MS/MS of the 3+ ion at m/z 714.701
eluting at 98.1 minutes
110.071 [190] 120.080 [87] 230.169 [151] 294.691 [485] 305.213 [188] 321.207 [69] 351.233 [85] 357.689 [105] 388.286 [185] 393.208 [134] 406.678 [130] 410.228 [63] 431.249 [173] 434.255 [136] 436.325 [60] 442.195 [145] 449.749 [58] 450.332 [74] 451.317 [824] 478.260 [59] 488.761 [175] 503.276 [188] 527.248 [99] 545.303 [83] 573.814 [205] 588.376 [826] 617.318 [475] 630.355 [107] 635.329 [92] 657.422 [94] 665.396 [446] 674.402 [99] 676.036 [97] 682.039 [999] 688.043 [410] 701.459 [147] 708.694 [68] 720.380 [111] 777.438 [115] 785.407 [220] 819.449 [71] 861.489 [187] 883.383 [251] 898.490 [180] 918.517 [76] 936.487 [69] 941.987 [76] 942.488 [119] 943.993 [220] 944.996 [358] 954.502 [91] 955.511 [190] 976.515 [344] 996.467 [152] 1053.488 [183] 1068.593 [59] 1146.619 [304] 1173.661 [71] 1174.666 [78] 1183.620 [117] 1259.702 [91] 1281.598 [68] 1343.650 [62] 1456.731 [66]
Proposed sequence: (tmtpro)-ES(ph)NPALGIDC(cam)LHK(tmtpro) (98%)
Modifications: a TMTpro tag on the N-terminus, phosphorylation on S2, carbamidomethylation on C10 and a TMTpro tag on K13 | Formula: C77[13C]14H151N20[15N]4O30PS | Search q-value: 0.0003 | Measured neutral mass: 2141.081 Da | Residues the ladder does not order: S2-A5
Fragment matches: y1 (451.317); y2 (588.376); y2²⁺ (294.691); y3 (701.459); y3²⁺ (351.233); y4 (861.489); y4²⁺ (431.249); y5 (976.515); y5²⁺ (488.761); y6²⁺ (545.303); y7 (1146.619); y7²⁺ (573.814); y8 (1259.702); y8²⁺ (630.355); b1 (434.255); b5 (883.383); b6 (996.467); b7 (1053.488); b9 (1281.598); b2-H3PO4 (503.276); b3-H3PO4 (617.318); b5-H3PO4 (785.407); b6-H3PO4 (898.490); b7-H3PO4 (955.511); b8-H3PO4 (1068.593); b9-H3PO4 (1183.620); b10-H3PO4 (1343.650); b11-H3PO4 (1456.731); prec-H3PO4³⁺ (682.039); prec-H2O³⁺ (708.694); Imm-H (110.071); cleaved tag (305.213)

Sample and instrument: Phosphoproteomics runs (pSer/pThr/pTyr) of TMT-labelled multiplexed samples, acquired in several TMT batches, each fractionated before LC-MS. Sample conditions: fraction: 1. The sample was digested using trypsin. Spectra were acquired by HCD fragmentation.